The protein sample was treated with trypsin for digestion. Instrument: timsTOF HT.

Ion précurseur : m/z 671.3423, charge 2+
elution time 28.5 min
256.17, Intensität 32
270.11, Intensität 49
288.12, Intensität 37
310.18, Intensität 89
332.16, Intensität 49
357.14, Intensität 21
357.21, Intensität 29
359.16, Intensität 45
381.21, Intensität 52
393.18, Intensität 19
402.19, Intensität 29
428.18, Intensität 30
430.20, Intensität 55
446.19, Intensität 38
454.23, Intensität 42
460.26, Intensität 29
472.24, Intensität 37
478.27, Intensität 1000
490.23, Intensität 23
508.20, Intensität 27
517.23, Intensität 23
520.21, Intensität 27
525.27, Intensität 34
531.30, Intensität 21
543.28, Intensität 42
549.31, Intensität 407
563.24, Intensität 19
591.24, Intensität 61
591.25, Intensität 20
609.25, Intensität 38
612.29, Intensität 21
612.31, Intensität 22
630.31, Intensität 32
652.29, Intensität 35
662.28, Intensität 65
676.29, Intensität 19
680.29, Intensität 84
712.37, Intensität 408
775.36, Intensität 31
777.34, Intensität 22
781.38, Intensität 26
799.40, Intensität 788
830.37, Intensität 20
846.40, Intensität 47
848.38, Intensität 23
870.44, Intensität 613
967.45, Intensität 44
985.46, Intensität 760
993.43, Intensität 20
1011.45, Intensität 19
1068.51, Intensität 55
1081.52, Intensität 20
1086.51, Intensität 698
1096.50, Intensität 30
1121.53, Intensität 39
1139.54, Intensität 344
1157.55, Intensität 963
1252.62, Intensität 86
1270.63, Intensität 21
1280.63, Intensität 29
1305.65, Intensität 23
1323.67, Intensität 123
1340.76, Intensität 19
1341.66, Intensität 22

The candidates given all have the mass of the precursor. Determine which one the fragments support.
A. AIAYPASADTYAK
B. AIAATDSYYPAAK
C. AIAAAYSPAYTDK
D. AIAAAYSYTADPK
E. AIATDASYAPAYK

Answer: E
Totals of matched b and y ions: 5 for A, 9 for B, 5 for C, 5 for D and 16 for E.

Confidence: high, 99%
Annotated peaks:
478.27,y4
1157.55,y11
799.40,y7
985.46,y9
1086.51,y10
870.44,y8
712.37,y6
549.31,y5
1139.54,y11-H2O
310.18,y2
1252.62,y12-H2O
1068.51,y10-H2O
381.21,y3
270.11,ATD-H2O internal
332.16,YAP internal
846.40,b9-H2O
359.16,ATDA internal
967.45,y9-H2O
543.28,b6
454.23,b5-H2O
288.12,ATD internal
472.24,b5
525.27,b6-H2O
630.31,b7
256.17,b3
775.36,b8-H2O
460.26,y4-H2O
357.21,b4
781.38,y7-H2O
1341.66,parent
1270.63,y12
393.18,ASYA internal